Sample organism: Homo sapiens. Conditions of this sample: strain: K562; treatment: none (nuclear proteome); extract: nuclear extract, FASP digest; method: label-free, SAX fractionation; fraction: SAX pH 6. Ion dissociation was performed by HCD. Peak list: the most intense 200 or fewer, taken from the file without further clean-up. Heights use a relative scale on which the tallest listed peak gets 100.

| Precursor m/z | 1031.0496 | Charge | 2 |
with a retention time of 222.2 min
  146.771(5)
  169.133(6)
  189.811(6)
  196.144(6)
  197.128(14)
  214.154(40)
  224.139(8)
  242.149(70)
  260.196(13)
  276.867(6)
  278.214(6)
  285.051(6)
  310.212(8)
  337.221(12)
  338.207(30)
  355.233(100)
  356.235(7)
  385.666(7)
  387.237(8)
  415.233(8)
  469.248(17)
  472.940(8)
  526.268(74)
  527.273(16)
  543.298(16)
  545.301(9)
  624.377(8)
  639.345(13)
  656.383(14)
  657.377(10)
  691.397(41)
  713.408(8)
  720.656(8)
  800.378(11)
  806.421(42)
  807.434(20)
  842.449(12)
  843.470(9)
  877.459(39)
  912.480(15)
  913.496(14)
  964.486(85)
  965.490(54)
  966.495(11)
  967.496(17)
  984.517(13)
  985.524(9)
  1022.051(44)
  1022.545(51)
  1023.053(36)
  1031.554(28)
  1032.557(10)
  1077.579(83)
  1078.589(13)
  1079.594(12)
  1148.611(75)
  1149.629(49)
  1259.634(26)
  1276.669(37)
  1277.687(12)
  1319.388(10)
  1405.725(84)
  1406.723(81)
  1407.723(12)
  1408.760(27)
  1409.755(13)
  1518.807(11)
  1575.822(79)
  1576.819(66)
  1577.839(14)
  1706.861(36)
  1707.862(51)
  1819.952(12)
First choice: QLLMGIEQALSADSSGSILK
Est. probability: 0.99
Elemental formula: C88H153N23O31S
Calculated mass: 2060.0824 Da
Error: +1.1 ppm
Fragment ions: a(2) 214.154 | b(2)-H2O 224.139 | b(2) 242.149 | y(2) 260.196 | b(3)-H2O 337.221 | b(3)-NH3 338.207 | b(3) 355.233 | b(3) 13C 356.235 | LLMG internal 415.233 | b(4)-NH3 469.248 | b(5)-NH3 526.268 | b(5)-NH3 13C 527.273 | b(5) 543.298 | b(6)-NH3 639.345 | b(6) 656.383 | y(7) 691.397 | y(8) 806.421 | y(9) 877.459 | y(10) 964.486 | y(10) 13C 965.490 | y(10) 13C2 966.495 | b(9)-NH3 967.496 | b(9) 984.517 | b(9) 13C 985.524 | precursor-H2O++ 1022.051 | precursor-H2O++ 13C 1022.545 | precursor-H2O++ 13C2 1023.053 | y(11) 1077.579 | y(11) 13C 1078.589 | y(11) 13C2 1079.594 | y(12) 1148.611 | y(13)-NH3 1259.634 | y(13) 1276.669 | y(14) 1405.725 | y(14) 13C 1406.723 | y(14) 13C2 1407.723 | y(15) 1518.807 | y(16) 1575.822 | y(16) 13C 1576.819 | y(17) 1706.861 | y(17) 13C 1707.862 | y(18) 1819.952